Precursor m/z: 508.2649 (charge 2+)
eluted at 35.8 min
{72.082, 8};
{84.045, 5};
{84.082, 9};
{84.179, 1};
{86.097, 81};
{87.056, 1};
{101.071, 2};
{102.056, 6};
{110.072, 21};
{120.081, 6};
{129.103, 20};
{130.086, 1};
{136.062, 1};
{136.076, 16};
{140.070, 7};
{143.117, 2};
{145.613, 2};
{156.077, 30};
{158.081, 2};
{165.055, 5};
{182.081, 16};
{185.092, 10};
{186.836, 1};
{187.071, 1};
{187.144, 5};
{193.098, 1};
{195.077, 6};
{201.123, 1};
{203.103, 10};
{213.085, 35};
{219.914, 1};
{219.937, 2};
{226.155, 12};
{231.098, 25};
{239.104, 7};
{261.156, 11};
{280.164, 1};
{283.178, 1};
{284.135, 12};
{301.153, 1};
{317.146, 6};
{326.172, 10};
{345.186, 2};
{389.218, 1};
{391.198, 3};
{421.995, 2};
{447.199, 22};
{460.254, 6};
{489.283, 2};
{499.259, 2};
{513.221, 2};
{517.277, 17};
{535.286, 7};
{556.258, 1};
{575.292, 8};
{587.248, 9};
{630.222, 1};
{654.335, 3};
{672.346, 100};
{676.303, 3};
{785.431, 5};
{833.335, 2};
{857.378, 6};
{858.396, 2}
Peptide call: ETIPKYAGH
Conf.: 0.99
Monoisotopic mass: 1014.5134 Da | Precursor error: +1.8 ppm | Protein's organism: Homo sapiens | Observed mass: 1014.515 Da | Residues whose order the peaks leave open: E1-T2, A7-G8
Ion assignments:
E-18 immonium	84.045
K-17 immonium	84.082
L/I immonium	86.097
a1	102.056
H immonium	110.072
Y immonium	136.076
y1	156.077
a2	203.103
b2-18	213.085
internal PK	226.155
b2	231.098
y3	284.135
b3-18	326.172
internal PKY	389.218
y4	447.199
internal PKYA	460.254
p-18(2+)	499.259
internal PKYAG	517.277
y5	575.292
y6	672.346
y7	785.431

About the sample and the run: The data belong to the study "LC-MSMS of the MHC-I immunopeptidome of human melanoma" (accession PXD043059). Source organism: Homo sapiens. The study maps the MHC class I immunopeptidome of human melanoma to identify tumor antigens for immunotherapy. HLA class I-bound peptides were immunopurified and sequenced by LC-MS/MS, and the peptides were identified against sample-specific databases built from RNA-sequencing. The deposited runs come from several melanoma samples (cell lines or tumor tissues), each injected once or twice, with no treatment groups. The peptides were not produced by a protease digestion step. Data acquired on orbitrap.